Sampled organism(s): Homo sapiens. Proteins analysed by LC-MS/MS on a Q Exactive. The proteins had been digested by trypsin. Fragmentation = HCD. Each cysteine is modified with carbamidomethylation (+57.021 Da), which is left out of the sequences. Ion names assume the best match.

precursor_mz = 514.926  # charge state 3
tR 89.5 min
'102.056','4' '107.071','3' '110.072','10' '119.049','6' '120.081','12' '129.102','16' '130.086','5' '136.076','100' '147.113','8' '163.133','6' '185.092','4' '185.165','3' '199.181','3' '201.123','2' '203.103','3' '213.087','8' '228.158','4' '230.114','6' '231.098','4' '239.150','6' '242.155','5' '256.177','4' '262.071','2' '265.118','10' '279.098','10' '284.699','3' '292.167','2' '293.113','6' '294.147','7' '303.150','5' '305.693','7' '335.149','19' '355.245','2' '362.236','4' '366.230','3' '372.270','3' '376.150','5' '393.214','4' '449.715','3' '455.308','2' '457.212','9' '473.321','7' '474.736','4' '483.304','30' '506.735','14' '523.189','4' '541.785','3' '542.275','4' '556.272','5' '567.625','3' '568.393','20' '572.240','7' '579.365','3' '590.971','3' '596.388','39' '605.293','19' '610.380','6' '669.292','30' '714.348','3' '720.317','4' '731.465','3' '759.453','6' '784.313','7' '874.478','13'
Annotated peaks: [(147.113, "y1"), (294.147, "y2"), (457.212, "y3"), (572.240, "y4"), (669.292, "y5"), (335.149, "y5++"), (784.313, "y6"), (256.177, "b2"), (355.245, "b3"), (483.304, "b4"), (242.155, "b4++"), (596.388, "b5"), (759.453, "b6"), (874.478, "b7"), (129.102, "y1-H2O"), (130.086, "y1-NH3"), (393.214, "y3-CH4SO"), (605.293, "y5-CH4SO"), (303.150, "y5-CH4SO++"), (720.317, "y6-CH4SO"), (239.150, "b2-NH3"), (120.081, "b2-NH3++"), (579.365, "b5-NH3"), (455.308, "a4"), (568.393, "a5"), (185.092, "internal DP-CO"), (213.087, "internal DP"), (279.098, "internal YD"), (376.150, "internal YDP"), (523.189, "internal PDYM[Oxidation]"), (136.076, "imm Y")]
Best hit: VRVQLYDPDYM[Oxidation]K, probability 99%
PTMs: oxidation on M11; Formula: C69H107N17O21S; Calculated monoisotopic mass: 1541.7548 Da; Matched intensity: 74%; Backbone bonds with an ion: 10 of 11; Order not fixed by the main ion series: V1-R2